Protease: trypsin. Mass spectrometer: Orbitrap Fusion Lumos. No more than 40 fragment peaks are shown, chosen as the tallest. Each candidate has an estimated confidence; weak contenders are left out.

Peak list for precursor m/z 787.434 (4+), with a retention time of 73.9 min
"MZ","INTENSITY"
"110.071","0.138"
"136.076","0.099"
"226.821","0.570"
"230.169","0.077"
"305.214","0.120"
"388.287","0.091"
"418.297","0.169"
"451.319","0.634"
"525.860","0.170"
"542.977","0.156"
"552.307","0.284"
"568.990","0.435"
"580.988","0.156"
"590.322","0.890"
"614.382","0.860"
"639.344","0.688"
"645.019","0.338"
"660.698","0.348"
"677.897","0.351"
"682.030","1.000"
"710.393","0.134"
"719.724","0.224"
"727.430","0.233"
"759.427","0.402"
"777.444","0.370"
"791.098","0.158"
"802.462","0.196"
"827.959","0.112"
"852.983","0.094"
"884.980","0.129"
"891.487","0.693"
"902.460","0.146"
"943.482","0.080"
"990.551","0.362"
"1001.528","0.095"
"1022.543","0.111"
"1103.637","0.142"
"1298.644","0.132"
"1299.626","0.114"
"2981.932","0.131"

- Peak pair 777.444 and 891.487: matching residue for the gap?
  gap=114.043; residue=asparagine (N); residue mass=114.043

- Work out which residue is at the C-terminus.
  K, that is, lysine.

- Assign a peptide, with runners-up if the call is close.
  [TMTpro]-LK[TMTpro]EVM[Oxidation]EYHNFQLVNYYK[TMTpro]
Match confidence: confident

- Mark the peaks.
  * 451.319 = y(1)
* 614.382 = y(2)
* 777.444 = y(3)
* 891.487 = y(4)
* 990.551 = y(5)
* 1103.637 = y(6)
* 418.297 = b(1)
* 677.897 = b(6)++
* 759.427 = b(7)++
* 827.959 = b(8)++
* 552.307 = b(8)+++
* 884.980 = b(9)++
* 590.322 = b(9)+++
* 639.344 = b(10)+++
* 1022.543 = b(11)++
* 682.030 = b(11)+++
* 719.724 = b(12)+++
* 110.071 = immonium H
* 136.076 = immonium Y
* 305.214 = tag ion

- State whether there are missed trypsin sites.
  1 (after K2).

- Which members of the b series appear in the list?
  b1, b6, b7, b8, b9, b10, b11 and b12.

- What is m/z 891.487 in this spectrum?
  The peak at m/z 891.487 comes from y(4), that is, the last 4 residues (NYYK), charge 1+.

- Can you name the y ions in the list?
  y1, y2, y3, y4, y5 and y6.